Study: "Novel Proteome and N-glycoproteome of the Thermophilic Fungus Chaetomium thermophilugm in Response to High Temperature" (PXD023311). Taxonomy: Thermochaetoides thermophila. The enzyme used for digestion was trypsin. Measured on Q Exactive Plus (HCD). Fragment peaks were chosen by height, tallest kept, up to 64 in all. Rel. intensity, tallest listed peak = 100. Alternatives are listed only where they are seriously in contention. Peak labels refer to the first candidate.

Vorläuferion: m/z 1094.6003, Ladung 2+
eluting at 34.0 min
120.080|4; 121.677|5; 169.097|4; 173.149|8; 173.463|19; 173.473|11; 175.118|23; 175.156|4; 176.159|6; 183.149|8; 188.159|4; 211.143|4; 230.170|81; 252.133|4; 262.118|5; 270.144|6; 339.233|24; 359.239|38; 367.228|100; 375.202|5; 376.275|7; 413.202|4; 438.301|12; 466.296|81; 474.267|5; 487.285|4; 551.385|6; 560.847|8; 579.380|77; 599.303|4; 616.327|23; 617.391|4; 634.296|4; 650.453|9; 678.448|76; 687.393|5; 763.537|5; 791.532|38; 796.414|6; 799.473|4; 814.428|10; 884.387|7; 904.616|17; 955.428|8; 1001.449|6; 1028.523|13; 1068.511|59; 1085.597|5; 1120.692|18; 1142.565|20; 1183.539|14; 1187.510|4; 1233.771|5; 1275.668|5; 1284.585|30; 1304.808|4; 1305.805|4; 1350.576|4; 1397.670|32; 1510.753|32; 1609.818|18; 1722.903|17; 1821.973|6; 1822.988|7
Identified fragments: y1+ +R (175.118), y3+ +AL (359.239), y4+ +D (474.267), y5+ +C(+57.02) (634.296), y7+ +SY (884.387), y8+ +A (955.428), y9+ +L (1068.511), y10+ +D (1183.539), y11+ +T (1284.585), y12+ +L (1397.670), y13+ +I (1510.753), y14+ +V (1609.818), y15+ +L (1722.903), y16+ +V (1821.973), b1+ +(+229.16)-H (367.228), b2+ +V (466.296), b3+ +L (579.380), b4+ +V (678.448), b5+ +I (791.532), b6+ +L (904.616), b8+ +TD (1120.692), b8++ (560.847), b9+ +L (1233.771), b9++ (617.391), b10+ +A (1304.808), y14-H2O++ (796.414), a1+ (339.233), a2+ (438.301), a3+ (551.385), a4+ (650.453), a5+ (763.537), p-H2O++ (1085.597), intact tag (230.170), b10+ iso1 (1305.805), y16+ iso1 (1822.988)
Candidate sequences: {"(+229.16)-HVLVILTDLASYC(+57.02)DALR": 0.99}
Mods: a TMT 6/10/11-plex tag on the N-terminus and carbamidomethylation on C13
Theoretical neutral mass: 2187.1925 Da
Mass error: -2.9 ppm
Intensity explained: 81%
Bonds covered: 14 of 16
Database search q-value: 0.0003
Species: Chaetomium thermophilum
Order not shown by the fragments: S11-Y12, A15-L16